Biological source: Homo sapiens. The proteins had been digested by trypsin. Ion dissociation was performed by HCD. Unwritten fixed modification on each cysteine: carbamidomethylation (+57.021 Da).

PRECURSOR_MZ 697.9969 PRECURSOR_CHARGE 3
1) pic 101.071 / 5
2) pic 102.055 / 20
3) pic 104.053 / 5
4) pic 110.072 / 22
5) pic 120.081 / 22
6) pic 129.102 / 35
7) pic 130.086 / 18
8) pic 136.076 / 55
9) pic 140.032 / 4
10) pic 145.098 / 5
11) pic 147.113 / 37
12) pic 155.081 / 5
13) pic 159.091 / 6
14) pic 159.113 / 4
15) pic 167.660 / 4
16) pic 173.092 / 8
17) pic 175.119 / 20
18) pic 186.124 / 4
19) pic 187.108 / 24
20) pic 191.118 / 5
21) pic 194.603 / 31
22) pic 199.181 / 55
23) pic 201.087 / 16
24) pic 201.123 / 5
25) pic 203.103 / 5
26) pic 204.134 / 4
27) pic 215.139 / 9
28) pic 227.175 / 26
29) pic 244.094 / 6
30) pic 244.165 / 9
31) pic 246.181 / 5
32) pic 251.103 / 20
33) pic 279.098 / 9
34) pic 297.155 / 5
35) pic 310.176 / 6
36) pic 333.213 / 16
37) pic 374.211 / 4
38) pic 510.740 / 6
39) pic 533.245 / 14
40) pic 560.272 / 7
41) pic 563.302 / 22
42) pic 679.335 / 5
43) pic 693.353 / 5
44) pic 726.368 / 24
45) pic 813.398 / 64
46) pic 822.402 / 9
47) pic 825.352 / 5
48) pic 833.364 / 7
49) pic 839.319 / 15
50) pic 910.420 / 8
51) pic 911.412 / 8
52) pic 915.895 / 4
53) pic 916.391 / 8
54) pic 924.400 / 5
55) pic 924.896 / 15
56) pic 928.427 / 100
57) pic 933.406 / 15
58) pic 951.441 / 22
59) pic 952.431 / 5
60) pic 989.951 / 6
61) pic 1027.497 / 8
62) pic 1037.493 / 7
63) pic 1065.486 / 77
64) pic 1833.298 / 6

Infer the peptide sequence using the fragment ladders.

A precursor at m/z 697.9969 with charge 3+ means a neutral mass of 2090.969 Da.

y ions read from the C-terminal end; the starting point is water plus a proton (19.018):
y1 147.113: +128.095 = K
y2 246.181: +99.068 = V
y3 333.213: +87.032 = S
y5 563.302: +230.089 = a gap that could be E + T, or M + V
y6 726.368: +163.066 = Y
y7 813.398: +87.030 = S
y8 928.427: +115.029 = D
y9 1027.497: +99.070 = V
Remainder from the last y ion to MH+: 1064.48 = a gap that this step does not resolve

From the N-terminus, the b series, with one proton (1.007) as its origin:
b2 227.175: +226.168 = tentatively L/I + L/I
b(n) 693.353: +466.178 = a gap that this step does not resolve
b(n) 822.402: +129.049 = E
b(n) 951.441: +129.039 = tentatively E
b(n) 1065.486: +114.045 = N

From these steps alone: [226.168 Da][466.178 Da]E[129.039 Da]NVDSY[230.089 Da]SVK.

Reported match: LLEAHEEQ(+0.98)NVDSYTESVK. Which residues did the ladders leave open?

- LL: calculated 226.168, observed 226.168
- EAHE: calculated 466.181, observed 466.178
- Q(+0.98): calculated 129.043, observed 129.039
- TE: calculated 230.090, observed 230.089
The peptide's calculated mass is 2090.964 Da.

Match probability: 0.95
What each peak is: [(102.055, "Imm-E"), (110.072, "Imm-H"), (129.102, "y(1)-H2O"), (130.086, "y(1)-NH3"), (136.076, "Imm-Y"), (147.113, "y(1)"), (159.113, "int. SV-CO"), (173.092, "int. EA-CO"), (187.108, "int. SV"), (199.181, "a(2)"), (201.087, "int. EA"), (227.175, "b(2)"), (244.094, "int. Q(+0.98)N"), (246.181, "y(2)"), (251.103, "int. SY"), (333.213, "y(3)"), (533.245, "b(9) 2+"), (563.302, "y(5)"), (693.353, "b(6)"), (726.368, "y(6)"), (813.398, "y(7)"), (822.402, "b(7)"), (833.364, "y(14) 2+"), (910.420, "y(8)-H2O"), (924.400, "y(16)-H2O 2+"), (924.896, "y(16)-NH3 2+"), (928.427, "y(8)"), (933.406, "y(16) 2+"), (951.441, "b(8)"), (989.951, "y(17) 2+"), (1027.497, "y(9)"), (1037.493, "a(9)"), (1065.486, "b(9)")]